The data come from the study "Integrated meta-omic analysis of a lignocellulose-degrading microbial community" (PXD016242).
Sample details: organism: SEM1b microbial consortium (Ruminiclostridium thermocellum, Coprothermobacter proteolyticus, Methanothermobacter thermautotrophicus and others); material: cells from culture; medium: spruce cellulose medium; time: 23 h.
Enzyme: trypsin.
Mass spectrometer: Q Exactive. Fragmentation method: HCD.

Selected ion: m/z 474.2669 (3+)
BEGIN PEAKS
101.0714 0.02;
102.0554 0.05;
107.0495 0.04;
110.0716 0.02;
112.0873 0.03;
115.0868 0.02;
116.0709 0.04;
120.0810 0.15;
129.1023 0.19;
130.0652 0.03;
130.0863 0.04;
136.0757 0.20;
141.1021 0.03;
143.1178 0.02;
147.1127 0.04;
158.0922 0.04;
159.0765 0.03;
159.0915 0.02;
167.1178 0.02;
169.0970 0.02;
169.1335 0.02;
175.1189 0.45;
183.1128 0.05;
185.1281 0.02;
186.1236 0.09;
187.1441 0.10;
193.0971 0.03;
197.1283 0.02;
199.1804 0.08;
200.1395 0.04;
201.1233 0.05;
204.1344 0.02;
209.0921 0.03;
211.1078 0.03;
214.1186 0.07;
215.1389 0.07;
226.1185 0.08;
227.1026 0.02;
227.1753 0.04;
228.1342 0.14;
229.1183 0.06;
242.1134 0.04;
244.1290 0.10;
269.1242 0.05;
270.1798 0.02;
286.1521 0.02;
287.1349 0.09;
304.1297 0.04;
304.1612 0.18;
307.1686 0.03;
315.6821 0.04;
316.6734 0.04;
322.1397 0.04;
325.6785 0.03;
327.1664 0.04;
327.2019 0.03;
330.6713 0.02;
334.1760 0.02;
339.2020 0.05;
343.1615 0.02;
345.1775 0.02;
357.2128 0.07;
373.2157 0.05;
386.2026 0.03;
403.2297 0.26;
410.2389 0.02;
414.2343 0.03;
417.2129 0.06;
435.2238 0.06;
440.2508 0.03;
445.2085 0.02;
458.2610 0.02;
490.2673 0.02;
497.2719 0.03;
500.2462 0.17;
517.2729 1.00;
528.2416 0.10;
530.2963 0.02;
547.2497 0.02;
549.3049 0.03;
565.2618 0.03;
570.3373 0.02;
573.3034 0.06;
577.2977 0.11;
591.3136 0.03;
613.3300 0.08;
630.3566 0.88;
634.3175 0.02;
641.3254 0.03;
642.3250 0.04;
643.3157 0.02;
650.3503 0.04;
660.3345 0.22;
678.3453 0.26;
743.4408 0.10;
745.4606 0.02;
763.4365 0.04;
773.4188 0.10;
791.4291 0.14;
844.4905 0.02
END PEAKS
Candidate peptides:
- DKIGYTILNVER | 98%
PTMs: none
Molecular formula: C63H105N17O20
Theoretical neutral mass: 1419.7722 Da
Precursor mass error: +4.7 ppm
Cleavages seen: 10 of 11
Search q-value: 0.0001
Source protein: D-3-phosphoglycerate dehydrogenase (Cthe_3035, A3DJV2)
Protein's organism: Acetivibrio thermocellus
Identified fragments: {"517.2729": "y_4", "630.3566": "y_5", "175.1189": "y_1", "678.3453": "b_6", "403.2297": "y_3", "660.3345": "b_6-18", "136.0757": "Y immonium", "304.1612": "y_2", "500.2462": "y_4-17", "791.4291": "b_7", "228.1342": "LN internal", "577.2977": "b_5", "743.4408": "y_6", "187.1441": "TI-28 internal", "244.1290": "b_2", "773.4188": "b_7-18", "186.1236": "NV-28 internal", "287.1349": "y_2-17", "226.1185": "b_2-18", "199.1804": "IL-28 internal", "613.3300": "y_5-17", "214.1186": "NV internal", "357.2128": "b_3", "215.1389": "TI internal", "229.1183": "VE internal", "435.2238": "IGYT internal", "201.1233": "VE-28 internal", "339.2020": "b_3-18", "102.0554": "E immonium", "650.3503": "a_6", "304.1297": "GYT-18 internal", "158.0922": "y_1-17", "322.1397": "GYT internal", "227.1753": "IL internal", "200.1395": "LN-28 internal", "763.4365": "a_7", "315.6821": "y_5^2", "386.2026": "y_3-17", "211.1078": "VE-18 internal", "549.3049": "a_5", "414.2343": "b_4", "112.0873": "R-17 immonium", "327.2019": "LNV internal", "307.1686": "y_5-17^2", "330.6713": "b_6-18^2", "343.1615": "NVE internal", "197.1283": "TI-18 internal", "334.1760": "IGY internal", "286.1521": "y_2-18", "844.4905": "y_7", "227.1026": "b_2-17"}